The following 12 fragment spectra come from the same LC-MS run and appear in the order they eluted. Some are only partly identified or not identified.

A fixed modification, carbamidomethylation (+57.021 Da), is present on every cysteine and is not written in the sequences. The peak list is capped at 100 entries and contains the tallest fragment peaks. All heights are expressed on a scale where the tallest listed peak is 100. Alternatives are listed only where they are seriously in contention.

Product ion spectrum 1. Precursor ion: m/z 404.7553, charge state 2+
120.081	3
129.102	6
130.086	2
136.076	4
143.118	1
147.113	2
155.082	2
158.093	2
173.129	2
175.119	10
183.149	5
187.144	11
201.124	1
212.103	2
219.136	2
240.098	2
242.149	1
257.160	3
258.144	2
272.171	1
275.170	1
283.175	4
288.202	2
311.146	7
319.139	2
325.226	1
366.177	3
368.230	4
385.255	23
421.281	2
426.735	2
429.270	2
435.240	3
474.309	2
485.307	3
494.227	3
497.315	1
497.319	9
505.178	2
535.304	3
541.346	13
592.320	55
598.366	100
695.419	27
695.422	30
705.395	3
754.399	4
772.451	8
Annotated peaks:
- 155.08: internal-PG
- 158.09: y1-17
- 175.12: y1
- 183.15: a2
- 212.10: internal-PGG
- 288.20: y2
- 368.23: y3-17
- 385.26: y3
- 541.35: y5
- 598.37: y6
- 695.42: y7
Suggested sequence: LPGGVPLR
Confidence in the match: 95%

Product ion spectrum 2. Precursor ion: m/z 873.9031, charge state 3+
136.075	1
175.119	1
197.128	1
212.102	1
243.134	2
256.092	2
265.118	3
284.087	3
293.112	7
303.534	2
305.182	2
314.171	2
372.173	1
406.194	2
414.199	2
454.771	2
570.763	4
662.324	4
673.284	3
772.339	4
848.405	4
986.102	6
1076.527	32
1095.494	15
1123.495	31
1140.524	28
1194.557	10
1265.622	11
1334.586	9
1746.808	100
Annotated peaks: nothing assigned
Suggested sequence: no confident match

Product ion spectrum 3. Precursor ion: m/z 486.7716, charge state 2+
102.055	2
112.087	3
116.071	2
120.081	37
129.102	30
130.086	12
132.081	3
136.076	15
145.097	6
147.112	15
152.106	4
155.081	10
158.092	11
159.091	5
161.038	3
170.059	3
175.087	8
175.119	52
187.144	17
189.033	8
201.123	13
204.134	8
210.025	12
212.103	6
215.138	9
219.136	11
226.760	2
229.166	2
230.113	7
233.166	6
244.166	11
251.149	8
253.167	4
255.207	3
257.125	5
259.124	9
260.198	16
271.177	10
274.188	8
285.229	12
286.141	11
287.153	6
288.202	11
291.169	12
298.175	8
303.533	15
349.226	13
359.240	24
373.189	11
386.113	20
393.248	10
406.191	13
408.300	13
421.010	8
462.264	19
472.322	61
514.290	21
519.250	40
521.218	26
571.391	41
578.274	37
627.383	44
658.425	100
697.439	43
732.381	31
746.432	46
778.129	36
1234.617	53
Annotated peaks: nothing assigned
Suggested sequence: none found

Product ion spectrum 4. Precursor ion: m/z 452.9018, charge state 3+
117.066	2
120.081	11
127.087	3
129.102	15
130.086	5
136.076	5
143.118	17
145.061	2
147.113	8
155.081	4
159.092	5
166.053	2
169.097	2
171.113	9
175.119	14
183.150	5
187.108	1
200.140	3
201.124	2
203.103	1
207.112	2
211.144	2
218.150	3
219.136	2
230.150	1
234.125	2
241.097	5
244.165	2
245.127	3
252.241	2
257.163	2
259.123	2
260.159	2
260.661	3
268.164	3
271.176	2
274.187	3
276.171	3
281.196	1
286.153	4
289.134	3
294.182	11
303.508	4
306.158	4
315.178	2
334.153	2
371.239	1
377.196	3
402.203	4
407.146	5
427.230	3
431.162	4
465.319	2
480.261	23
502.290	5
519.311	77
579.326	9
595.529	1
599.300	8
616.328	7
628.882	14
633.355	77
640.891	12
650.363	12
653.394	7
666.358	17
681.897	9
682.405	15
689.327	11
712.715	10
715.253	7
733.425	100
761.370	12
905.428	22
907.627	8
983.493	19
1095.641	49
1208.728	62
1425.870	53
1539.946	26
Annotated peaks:
- 117.07: a2
- 120.08: immonium F
- 129.10: y1-18
- 130.09: y1-17
- 145.06: b2
- 147.11: y1
- 159.09: immonium W
- 276.17: y2-18
- 294.18: y2
- 480.26: y3
- 579.33: y4
- 650.36: y5
- 689.33: b7-18
- 983.49: y8
Suggested sequence: SGTKFGEAVWFK
Confidence in the match: 90%

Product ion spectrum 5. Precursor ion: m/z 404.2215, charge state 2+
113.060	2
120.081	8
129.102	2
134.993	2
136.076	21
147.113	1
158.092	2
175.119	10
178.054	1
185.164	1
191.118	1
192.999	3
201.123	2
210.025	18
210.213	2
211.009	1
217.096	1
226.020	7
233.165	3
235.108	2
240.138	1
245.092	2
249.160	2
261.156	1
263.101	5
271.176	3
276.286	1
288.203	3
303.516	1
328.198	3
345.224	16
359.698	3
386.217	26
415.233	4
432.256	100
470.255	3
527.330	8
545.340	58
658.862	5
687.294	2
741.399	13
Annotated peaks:
- 120.08: immonium F
- 158.09: y1-17
- 175.12: y1
- 233.17: a2
- 261.16: b2
- 328.20: y3-17
- 345.22: y3
- 415.23: y4-17
- 432.26: y4
Suggested sequence: FLDSAVR
Confidence in the match: 25%

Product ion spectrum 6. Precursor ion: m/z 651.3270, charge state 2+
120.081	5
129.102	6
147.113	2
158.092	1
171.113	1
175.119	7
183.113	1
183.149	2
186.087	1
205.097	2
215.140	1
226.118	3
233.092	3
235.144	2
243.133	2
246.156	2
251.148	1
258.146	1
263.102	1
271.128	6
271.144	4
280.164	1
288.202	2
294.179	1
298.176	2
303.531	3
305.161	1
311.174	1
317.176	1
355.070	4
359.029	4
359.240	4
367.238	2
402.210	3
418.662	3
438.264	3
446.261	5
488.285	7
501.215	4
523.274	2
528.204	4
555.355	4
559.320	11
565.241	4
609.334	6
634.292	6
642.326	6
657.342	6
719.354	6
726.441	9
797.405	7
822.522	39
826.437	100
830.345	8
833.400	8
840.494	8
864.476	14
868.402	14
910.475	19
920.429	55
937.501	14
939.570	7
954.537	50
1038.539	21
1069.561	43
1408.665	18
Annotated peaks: nothing assigned
Suggested sequence: not identified

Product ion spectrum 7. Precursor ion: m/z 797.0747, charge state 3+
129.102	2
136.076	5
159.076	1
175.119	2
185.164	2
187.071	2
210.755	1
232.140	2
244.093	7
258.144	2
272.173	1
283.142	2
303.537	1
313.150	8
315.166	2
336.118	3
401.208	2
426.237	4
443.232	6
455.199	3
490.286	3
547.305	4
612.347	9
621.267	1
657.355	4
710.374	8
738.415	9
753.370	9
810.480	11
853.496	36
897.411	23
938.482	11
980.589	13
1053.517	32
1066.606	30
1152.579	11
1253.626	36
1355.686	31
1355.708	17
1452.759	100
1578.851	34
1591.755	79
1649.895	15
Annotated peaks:
- 129.10: y1-18
- 136.08: immonium Y
- 336.12: b3
- 612.35: y5
- 810.48: y7
- 980.59: y9
- 1578.85: y15
- 1649.90: y16
Suggested sequence: GDYFASVAPTGNTQAVVVHQLSK
Confidence in the match: 90%

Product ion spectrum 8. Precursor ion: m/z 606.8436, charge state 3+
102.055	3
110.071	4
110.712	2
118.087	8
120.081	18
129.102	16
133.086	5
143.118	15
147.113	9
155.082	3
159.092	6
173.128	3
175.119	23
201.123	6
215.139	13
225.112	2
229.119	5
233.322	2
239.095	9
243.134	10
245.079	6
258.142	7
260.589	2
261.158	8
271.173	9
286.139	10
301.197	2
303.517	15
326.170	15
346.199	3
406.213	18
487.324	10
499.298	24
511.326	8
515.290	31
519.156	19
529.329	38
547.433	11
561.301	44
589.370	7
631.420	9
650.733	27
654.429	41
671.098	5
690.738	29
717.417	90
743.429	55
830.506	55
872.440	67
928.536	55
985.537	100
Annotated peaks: nothing assigned
Suggested sequence: no reliable match

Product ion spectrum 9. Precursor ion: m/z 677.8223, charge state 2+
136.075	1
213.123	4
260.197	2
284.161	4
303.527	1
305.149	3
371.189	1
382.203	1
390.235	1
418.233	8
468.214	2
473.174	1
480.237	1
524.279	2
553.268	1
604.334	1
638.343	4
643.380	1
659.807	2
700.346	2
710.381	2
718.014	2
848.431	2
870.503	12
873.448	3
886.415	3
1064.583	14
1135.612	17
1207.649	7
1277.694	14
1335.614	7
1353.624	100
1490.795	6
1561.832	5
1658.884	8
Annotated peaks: nothing assigned
Suggested sequence: no peptide assigned

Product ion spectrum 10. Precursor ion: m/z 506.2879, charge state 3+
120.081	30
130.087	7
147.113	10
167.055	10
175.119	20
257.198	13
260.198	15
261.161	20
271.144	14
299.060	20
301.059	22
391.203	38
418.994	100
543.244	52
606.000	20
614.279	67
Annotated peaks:
- 120.08: immonium F
- 130.09: y1-17
- 147.11: y1
- 260.20: y2
- 543.24: b5
- 614.28: b6
Suggested sequence: RGDVDAVNIFAVLK
Confidence in the match: 85%

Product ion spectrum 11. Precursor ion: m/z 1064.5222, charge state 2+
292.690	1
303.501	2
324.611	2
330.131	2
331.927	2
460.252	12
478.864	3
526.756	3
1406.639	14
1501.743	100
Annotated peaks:
- 330.13: b3
- 460.25: y4
- 1501.74: y13
Suggested sequence: VDDPSLPSPWQALFDPTSR
Confidence in the match: 60%

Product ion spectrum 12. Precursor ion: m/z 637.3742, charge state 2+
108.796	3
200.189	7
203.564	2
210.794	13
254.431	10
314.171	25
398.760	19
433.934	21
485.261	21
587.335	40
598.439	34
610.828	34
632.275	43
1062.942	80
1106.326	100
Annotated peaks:
- 485.26: b9-17^2+
- 632.28: b6
Suggested sequence: M(+15.99)PGSRSKLLLR
Confidence in the match: 35%

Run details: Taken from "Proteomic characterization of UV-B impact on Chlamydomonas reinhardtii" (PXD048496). Source species: Chlamydomonas reinhardtii. Recorded for this sample: material: cells, membrane-enriched pellet; treatment: control (UV-B blocked); time: 16 h; medium: High Salt Medium. The digestion used trypsin. Instrument: Q Exactive HF.